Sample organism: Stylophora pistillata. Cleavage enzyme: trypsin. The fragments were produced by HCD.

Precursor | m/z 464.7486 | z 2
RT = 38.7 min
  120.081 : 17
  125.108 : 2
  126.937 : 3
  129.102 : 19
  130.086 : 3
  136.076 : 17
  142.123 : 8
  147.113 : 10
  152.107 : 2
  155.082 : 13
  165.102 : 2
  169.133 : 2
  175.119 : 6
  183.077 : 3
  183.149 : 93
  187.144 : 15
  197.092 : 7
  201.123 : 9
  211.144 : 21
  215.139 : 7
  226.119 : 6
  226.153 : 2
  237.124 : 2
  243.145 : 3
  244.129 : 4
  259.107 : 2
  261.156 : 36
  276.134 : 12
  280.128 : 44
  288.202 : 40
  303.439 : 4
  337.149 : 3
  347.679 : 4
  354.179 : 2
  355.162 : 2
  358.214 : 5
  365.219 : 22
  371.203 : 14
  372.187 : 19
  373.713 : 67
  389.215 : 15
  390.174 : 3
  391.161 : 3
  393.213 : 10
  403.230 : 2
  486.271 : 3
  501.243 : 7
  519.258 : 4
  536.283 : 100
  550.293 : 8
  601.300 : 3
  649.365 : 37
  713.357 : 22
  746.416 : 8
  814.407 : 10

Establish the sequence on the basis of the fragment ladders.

The precursor has m/z 464.7486 and charge 2+, which gives a neutral mass of 927.483 Da.

Beginning at water plus a proton (19.018), read the y ions from the C-terminus:
y1 147.113: +128.095 = K
y2 261.156: +114.043 = N
y3 389.215: +128.059 = Q
y4 536.283: +147.068 = F
y5 649.365: +113.082 = L/I
y6 746.416: +97.051 = P
The whole peptide (MH+) lies 182.07 above the last y ion, matching a gap, not read here

Series: b; read from: N-terminus; start: a proton (1.007):
b? 183.077: +182.070 = a gap, not read here
b? 280.128: +97.051 = P
b? 393.213: +113.085 = L/I

That gives {182.070}PLFQNK; these steps do not settle the rest. Read L as L or I.

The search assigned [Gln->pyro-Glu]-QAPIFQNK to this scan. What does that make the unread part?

182.070 = [Gln->pyro-Glu]-QA (calculated 182.069)
The whole peptide comes to 927.481 Da, against 927.483 measured.

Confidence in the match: near certain
What each peak is: y4 (536.28), internal PI-CO (183.15), y6 2+ (373.71), b3 (280.13), y5 (649.37), y2 (261.16), a4 (365.22), internal PI (211.14), y1-H2O (129.10), y3-NH3 (372.19), immonium F (120.08), y3 (389.22), y3-H2O (371.20), a2 (155.08), internal FQ (276.13), y1 (147.11), b4 (393.21), y6 (746.42), internal PIF (358.21), y2-NH3 (244.13), y4-NH3 (519.26), b2 (183.08), y1-NH3 (130.09), y2-H2O (243.15), internal FQN (390.17), internal PIFQ (486.27)